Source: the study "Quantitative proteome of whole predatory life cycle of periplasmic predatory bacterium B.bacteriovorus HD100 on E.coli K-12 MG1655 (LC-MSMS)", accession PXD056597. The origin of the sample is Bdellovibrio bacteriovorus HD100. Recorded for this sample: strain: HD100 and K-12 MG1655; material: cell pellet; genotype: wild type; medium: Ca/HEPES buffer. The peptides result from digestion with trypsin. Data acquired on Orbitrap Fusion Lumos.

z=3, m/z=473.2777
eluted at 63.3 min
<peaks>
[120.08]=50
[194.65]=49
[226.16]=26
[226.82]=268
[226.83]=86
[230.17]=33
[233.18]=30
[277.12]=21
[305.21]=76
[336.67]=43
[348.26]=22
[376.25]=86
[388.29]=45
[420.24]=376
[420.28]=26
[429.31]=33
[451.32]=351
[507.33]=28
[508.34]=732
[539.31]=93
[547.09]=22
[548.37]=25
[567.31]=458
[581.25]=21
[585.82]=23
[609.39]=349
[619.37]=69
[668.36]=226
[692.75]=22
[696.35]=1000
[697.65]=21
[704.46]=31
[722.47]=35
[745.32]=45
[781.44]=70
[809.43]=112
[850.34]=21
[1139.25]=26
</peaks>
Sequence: (tmtpro)-DFELTGK(tmtpro)
Match probability: 99%
Formula: C52[13C]14H106N10[15N]4O19; Matched intensity: 79%; Source protein: DUF177 domain-containing protein (Bd2016, Q6MLJ3); Neutral mass: 1416.811 Da; Residues the ladder does not order: none
Peak identities:
451.32  y1
226.16  y1^2
508.34  y2
609.39  y3
722.47  y4
420.24  b1
567.31  b2
696.35  b3
809.43  b4
704.46  y4-18
539.31  a2
668.36  a3
781.44  a4
277.12  int(FE)
120.08  imm. F
305.21  cleaved tag